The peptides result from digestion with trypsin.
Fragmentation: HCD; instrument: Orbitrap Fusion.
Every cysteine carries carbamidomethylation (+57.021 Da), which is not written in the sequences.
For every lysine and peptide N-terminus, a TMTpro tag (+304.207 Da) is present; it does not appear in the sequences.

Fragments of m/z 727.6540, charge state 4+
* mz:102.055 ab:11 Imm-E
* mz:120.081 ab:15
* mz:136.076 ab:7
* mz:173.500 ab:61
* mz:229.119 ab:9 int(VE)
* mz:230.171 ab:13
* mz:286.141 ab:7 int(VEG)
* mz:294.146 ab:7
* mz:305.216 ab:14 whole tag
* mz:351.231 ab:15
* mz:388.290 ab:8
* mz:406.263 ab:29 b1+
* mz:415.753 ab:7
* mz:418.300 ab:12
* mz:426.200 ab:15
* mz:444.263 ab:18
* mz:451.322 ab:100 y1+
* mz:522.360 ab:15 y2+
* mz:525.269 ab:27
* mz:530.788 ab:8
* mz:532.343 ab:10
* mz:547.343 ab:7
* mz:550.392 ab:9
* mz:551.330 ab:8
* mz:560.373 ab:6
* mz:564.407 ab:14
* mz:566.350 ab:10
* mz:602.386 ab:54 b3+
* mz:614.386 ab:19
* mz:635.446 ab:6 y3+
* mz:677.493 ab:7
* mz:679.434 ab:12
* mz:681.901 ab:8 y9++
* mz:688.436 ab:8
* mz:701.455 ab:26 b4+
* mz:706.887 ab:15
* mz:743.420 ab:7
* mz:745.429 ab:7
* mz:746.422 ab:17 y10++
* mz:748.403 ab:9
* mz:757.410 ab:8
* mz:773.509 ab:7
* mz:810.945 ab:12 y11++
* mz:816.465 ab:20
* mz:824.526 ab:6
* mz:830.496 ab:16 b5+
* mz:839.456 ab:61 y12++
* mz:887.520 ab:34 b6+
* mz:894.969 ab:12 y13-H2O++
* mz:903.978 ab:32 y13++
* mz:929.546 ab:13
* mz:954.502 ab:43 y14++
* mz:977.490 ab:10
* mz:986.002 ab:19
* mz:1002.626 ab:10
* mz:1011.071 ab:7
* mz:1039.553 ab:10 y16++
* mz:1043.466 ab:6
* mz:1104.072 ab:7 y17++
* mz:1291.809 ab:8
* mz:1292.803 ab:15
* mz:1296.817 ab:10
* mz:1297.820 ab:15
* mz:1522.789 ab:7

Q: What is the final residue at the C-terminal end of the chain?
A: K, lysine.

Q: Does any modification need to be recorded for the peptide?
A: Negative.

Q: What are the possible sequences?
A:
1. TPVVEGLTEGEEEELRAELAK - 0.99

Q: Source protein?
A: Tumor protein D54 (Tpd52l2, Q9CYZ2), residues 35 to 55.

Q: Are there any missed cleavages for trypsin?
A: The peptide has 1, after R16.

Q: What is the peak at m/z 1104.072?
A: That peak, m/z 1104.072, is y17++: the last 17 residues (EGLTEGEEEELRAELAK), charge 2+.